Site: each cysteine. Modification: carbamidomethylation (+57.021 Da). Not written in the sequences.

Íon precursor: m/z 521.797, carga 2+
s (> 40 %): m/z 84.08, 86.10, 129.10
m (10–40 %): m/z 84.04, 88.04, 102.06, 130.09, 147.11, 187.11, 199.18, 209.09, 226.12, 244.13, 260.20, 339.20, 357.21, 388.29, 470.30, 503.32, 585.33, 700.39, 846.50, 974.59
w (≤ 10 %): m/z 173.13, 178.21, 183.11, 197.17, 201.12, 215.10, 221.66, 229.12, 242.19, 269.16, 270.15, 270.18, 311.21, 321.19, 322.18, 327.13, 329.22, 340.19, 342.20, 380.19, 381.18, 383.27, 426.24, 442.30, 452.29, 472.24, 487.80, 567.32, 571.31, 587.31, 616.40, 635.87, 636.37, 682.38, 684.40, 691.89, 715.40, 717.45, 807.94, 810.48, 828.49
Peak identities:
357.21: y3 +PIQ
472.24: y4 +N[+0.9840]
585.33: y5 +L
329.22: b3 +KSI
339.20: y3-H2O
340.19: y3-NH3
311.21: b3-H2O
84.04: immonium E-H2O
84.08: immonium K-NH3
86.10: immonium L/I
102.06: immonium E
What it could be:
#1 KSIELN[+0.9840]PIQ: 80%
#2 KSIELNPIQ selected as M+1: 5%
Either deamidation, or the instrument picked a heavier isotope.

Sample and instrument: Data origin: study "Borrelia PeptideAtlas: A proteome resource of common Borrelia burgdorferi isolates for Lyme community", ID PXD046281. Sample from Borreliella burgdorferi.